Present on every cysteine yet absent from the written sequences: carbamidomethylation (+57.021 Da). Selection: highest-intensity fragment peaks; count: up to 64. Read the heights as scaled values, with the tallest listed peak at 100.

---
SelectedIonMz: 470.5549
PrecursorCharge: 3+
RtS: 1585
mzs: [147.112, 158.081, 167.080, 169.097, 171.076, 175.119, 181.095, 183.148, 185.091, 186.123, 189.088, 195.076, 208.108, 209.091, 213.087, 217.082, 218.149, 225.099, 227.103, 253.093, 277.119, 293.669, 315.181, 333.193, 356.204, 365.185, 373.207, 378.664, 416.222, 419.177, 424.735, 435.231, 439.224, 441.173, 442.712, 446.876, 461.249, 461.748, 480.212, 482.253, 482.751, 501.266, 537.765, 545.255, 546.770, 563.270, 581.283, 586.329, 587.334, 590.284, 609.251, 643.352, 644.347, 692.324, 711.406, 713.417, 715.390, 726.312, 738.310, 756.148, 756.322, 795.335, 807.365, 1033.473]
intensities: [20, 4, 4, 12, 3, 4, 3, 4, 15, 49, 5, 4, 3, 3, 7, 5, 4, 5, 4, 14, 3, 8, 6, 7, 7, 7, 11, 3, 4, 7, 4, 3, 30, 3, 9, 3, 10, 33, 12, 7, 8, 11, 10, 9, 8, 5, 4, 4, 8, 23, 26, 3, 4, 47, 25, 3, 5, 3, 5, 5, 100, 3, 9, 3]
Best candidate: ETSEDHPIGAPEK
Estimated probability: 99%
Molecular formula: C59H92N16O24
Calculated mass: 1408.6470 Da
Share of listed intensity explained: 22%
Protein match: Nuclear autoantigenic sperm protein (Nasp, A0A8C2QDE0)
Organism: Cricetulus griseus
Stretches of unproven order: E1-T2, P7-I8, G9-A10, P11-E12
Assignments: [(711.41, "y7"), (590.28, "y11^2"), (147.11, "y1"), (501.27, "y5"), (373.21, "y3"), (537.77, "y10-H2O^2"), (546.77, "y10^2"), (482.75, "y9^2 iso1"), (482.25, "y9^2"), (356.20, "y7^2"), (213.09, "b2-H2O"), (581.28, "y11-H2O^2"), (416.22, "y8-NH3^2"), (424.74, "y8^2")]
Probably co-isolated: GKFEDM(+15.99)AK, 2+, precursor 471.22. Ions: b2 186.12, y2 218.15, b3 333.19, y3 365.19, y4 480.21, y5 609.25, y6 756.32, b7 795.34

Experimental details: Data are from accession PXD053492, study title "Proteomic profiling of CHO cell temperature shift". The analysed material came from Cricetulus griseus. Protein digestion was performed with trypsin. Run on Orbitrap Eclipse, fragmented with HCD.